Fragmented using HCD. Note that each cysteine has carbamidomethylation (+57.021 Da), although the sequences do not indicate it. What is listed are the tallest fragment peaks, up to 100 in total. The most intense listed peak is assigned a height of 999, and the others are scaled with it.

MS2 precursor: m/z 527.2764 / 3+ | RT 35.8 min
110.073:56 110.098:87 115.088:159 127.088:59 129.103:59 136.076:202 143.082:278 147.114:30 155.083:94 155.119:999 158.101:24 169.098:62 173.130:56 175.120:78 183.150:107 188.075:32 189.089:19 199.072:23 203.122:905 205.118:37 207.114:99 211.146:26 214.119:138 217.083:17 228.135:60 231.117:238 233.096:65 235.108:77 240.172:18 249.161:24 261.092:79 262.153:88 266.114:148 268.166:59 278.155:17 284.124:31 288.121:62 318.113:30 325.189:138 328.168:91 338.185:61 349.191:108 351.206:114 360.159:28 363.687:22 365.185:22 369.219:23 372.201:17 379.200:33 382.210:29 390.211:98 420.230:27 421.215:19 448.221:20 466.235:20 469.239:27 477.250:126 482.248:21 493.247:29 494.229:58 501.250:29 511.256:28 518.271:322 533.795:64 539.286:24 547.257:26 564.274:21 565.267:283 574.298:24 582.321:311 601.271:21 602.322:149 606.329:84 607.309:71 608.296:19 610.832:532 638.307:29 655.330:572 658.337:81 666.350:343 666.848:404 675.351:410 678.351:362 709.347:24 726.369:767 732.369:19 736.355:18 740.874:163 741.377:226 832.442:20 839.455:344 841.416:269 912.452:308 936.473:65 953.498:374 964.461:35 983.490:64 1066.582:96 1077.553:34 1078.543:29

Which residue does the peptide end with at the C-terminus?
Arginine (R)

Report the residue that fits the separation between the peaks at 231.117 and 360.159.
They sit 129.042 apart, and that matches glutamate (E) (residue mass 129.043).

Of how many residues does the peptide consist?
Peptide length = 14 residues.

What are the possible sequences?
VMEGPLNLAHQQSR
Confidence in the match: very high, 99%

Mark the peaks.
175.120 [y1 +R], 262.153 [y2 +S], 390.211 [y3 +Q], 518.271 [y4 +Q], 655.330 [y5 +H], 328.168 [y5^2], 726.369 [y6 +A], 363.687 [y6^2], 839.455 [y7 +L], 420.230 [y7^2], 953.498 [y8 +N], 477.250 [y8^2], 1066.582 [y9 +L], 533.795 [y9^2], 582.321 [y10^2 +P], 610.832 [y11^2 +G], 675.351 [y12^2 +E], 740.874 [y13^2 +M], 231.117 [b2 +VM], 360.159 [b3 +E], 372.201 [y3-18], 638.307 [y5-17], 709.347 [y6-17], 936.473 [y8-17], 602.322 [y11-17^2], 666.350 [y12-18^2], 203.122 [a2], 127.088 [internal GP-28], 155.083 [internal GP], 183.150 [internal PL-28], 211.146 [internal PL], 228.135 [internal LN], 233.096 [internal ME-28], 261.092 [internal ME], 266.114 [internal EGP-18], 268.166 [internal GPL], 284.124 [internal EGP], 318.113 [internal MEG], 325.189 [internal PLN], 382.210 [internal GPLN], 110.073 [imm. H], 666.848 [y12-18^2 13C], 741.377 [y13^2 13C]

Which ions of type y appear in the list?
y1, y2, y3, y4, y5, y6, y7, y8, y9, y10, y11, y12 and y13.

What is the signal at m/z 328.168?
Peak m/z 328.168 -> y5^2: the last 5 residues (HQQSR), charge 2+.